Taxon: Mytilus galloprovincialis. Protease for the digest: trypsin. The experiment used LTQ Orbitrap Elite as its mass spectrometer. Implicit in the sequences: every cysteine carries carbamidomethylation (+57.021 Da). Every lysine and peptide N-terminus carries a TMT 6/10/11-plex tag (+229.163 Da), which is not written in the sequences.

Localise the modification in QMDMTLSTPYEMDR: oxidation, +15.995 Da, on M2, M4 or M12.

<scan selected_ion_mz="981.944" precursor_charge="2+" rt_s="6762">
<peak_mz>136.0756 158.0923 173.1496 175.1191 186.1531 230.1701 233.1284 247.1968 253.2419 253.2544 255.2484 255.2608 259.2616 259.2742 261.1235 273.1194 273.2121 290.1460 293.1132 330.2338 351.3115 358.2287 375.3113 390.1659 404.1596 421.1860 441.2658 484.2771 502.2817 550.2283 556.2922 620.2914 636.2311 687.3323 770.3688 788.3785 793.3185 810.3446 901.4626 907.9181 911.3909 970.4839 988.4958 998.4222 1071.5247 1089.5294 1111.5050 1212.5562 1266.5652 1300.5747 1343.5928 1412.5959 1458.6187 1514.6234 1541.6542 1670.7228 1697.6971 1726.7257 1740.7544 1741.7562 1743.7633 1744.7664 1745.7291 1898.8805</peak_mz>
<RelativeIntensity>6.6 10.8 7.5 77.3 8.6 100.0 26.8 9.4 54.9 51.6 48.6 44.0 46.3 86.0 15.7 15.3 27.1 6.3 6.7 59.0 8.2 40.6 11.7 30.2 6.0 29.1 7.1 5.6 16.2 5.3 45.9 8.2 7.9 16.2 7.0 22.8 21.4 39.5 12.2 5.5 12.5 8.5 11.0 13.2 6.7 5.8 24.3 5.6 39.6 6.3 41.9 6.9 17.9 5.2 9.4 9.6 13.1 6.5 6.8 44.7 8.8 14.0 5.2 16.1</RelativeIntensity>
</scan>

Agreement with b3 at 620.2914, y11 at 1343.5928 and y12 at 1458.6187 is found for M2 but not for M4. On the basis of y3 at 421.1860, y6 at 810.3446 and y11 at 1343.5928, the site that fits is M2, not M12. QM(+15.99)DMTLSTPYEMDR, with M2 as the site.

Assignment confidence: firm, 99%
Peak labels: y1 at 175.1191 | y2 at 290.1460 | y3 at 421.1860 | y4 at 550.2283 | y6 at 810.3446 | y7 at 911.3909 | y8 at 998.4222 | y9 at 1111.5050 | y10 at 1212.5562 | y11 at 1343.5928 | y12 at 1458.6187 | b1 at 358.2287 | b3 at 620.2914 | y1-NH3 at 158.0923 | y2-NH3 at 273.1194 | y3-NH3 at 404.1596 | y6-NH3 at 793.3185 | y13-CH4SO at 1541.6542 | b2-CH4SO at 441.2658 | b3-CH4SO at 556.2922 | b4-CH4SO at 687.3323 | b5-CH4SO at 788.3785 | b6-CH4SO at 901.4626 | b7-CH4SO at 988.4958 | a1 at 330.2338 | int PYE at 390.1659 | int PYEMD at 636.2311 | immonium Y at 136.0756 | whole tag at 230.1701